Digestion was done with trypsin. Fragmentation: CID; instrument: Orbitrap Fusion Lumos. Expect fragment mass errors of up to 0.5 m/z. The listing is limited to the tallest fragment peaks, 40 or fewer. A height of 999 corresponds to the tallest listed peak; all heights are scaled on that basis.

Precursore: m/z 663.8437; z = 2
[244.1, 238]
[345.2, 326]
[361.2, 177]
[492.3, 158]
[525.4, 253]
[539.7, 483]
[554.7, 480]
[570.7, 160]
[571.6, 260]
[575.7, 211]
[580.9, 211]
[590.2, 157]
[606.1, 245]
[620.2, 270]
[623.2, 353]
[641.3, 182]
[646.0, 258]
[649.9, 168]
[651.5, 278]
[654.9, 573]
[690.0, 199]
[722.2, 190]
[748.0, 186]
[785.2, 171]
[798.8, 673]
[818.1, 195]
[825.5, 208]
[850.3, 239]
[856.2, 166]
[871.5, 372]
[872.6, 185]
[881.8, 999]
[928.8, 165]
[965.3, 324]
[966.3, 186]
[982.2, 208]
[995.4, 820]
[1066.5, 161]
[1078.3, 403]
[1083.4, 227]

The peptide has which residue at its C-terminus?
Lysine, i.e. K.

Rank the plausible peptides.
#1 FTC[Nethylmaleimide]QVYVLTK (confidence 98%)

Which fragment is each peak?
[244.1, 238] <?>
[345.2, 326] <?>
[361.2, 177] <y3>
[492.3, 158] <?>
[525.4, 253] <?>
[539.7, 483] <y8^2+>
[554.7, 480] <?>
[570.7, 160] <?>
[571.6, 260] <?>
[575.7, 211] <?>
[580.9, 211] <?>
[590.2, 157] <y9^2+>
[606.1, 245] <y5-NH3>
[620.2, 270] <?>
[623.2, 353] <y5>
[641.3, 182] <?>
[646.0, 258] <?>
[649.9, 168] <?>
[651.5, 278] <?>
[654.9, 573] <p-H2O^2+>
[690.0, 199] <?>
[722.2, 190] <y6>
[748.0, 186] <?>
[785.2, 171] <?>
[798.8, 673] <?>
[818.1, 195] <?>
[825.5, 208] <?>
[850.3, 239] <y7>
[856.2, 166] <?>
[871.5, 372] <?>
[872.6, 185] <?>
[881.8, 999] <?>
[928.8, 165] <?>
[965.3, 324] <?>
[966.3, 186] <?>
[982.2, 208] <?>
[995.4, 820] <?>
[1066.5, 161] <?>
[1078.3, 403] <y8>
[1083.4, 227] <?>